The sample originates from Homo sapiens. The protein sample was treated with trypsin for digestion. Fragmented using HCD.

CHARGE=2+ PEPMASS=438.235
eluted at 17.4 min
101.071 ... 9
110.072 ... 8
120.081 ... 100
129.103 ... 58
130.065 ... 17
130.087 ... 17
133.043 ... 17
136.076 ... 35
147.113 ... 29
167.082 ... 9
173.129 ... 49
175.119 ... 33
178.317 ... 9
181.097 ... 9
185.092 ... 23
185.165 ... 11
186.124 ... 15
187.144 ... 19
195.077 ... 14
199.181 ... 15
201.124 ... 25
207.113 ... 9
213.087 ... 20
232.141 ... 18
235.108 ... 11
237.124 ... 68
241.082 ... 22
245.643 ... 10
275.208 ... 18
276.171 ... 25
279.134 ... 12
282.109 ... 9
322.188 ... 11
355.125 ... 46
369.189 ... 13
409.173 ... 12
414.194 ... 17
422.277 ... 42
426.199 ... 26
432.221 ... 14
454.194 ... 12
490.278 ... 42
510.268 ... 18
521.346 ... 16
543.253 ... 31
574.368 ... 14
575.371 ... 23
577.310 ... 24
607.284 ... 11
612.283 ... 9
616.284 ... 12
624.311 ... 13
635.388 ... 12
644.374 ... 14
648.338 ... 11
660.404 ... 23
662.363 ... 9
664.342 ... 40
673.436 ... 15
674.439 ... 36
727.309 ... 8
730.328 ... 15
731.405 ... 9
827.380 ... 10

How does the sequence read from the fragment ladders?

The precursor ion at m/z 438.235 carries charge 2+, so its neutral mass is 874.455 Da.

In the y series, reading runs from the C-terminus and begins at water plus a proton (19.018):
y1 147.113: +128.095 = K
y2 275.208: +128.095 = K
y3 422.277: +147.069 = F
y4 521.346: +99.069 = V
y5 635.388: +114.042 = N
The gap from the last y ion to the whole peptide (MH+) is 240.07, which corresponds to residues not identified by this step

b-ion ladder, read starting at the N-terminus, from a single proton (1.007):
b 241.082: +240.075 = residues not identified by this step
b 355.125: +114.043 = N
b 454.194: +99.069 = V
(MH+ - H2O) less the final b ion: 403.26 = residues not identified by this step

Result: <240.075>NVFKK, incomplete where a mass is shown.

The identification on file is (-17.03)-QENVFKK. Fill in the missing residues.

240.075: (-17.03)-QE, 240.075 by calculation
Peptide mass: 874.455 Da (calculated).

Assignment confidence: almost certain
Explained peaks:
- immonium Q, 101.071
- immonium F, 120.081
- y1-H2O, 129.103
- y1-NH3, 130.087
- y1, 147.113
- a2, 213.087
- b2, 241.082
- y2, 275.208
- b3, 355.125
- y3, 422.277
- a4, 426.199
- b4, 454.194
- y4, 521.346
- y5, 635.388